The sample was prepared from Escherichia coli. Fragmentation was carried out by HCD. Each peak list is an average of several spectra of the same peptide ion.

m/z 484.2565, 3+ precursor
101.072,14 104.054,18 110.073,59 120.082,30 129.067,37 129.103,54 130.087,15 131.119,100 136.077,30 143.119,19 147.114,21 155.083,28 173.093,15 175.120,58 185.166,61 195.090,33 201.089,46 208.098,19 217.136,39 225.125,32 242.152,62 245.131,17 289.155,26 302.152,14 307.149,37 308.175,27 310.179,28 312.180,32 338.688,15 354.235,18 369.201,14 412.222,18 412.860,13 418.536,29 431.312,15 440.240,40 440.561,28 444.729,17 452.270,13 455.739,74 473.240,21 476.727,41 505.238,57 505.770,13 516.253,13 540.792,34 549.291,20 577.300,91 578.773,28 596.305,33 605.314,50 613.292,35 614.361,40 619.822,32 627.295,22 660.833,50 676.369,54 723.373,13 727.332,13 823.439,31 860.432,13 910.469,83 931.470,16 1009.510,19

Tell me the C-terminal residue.
Arginine, i.e. R.

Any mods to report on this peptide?
No.

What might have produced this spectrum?
LQEAVSFVHQHR [confident, 99%]

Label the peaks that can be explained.
101.072 -> imm(Q), 110.073 -> imm(H), 120.082 -> imm(F), 173.093 -> int. EA-28, 175.120 -> y1, 201.089 -> int. EA, 225.125 -> b2-17, 242.152 -> b2, 289.155 -> y4^2, 312.180 -> y2, 338.688 -> y5^2, 412.222 -> y6^2, 440.240 -> y3, 455.739 -> y7^2, 540.792 -> y9^2, 577.300 -> y4, 596.305 -> y10-18^2, 605.314 -> y10^2, 660.833 -> y11-17^2, 676.369 -> y5, 823.439 -> y6, 910.469 -> y7

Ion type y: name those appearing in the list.
y1, y2, y3, y4, y5, y6, y7, y9 and y10.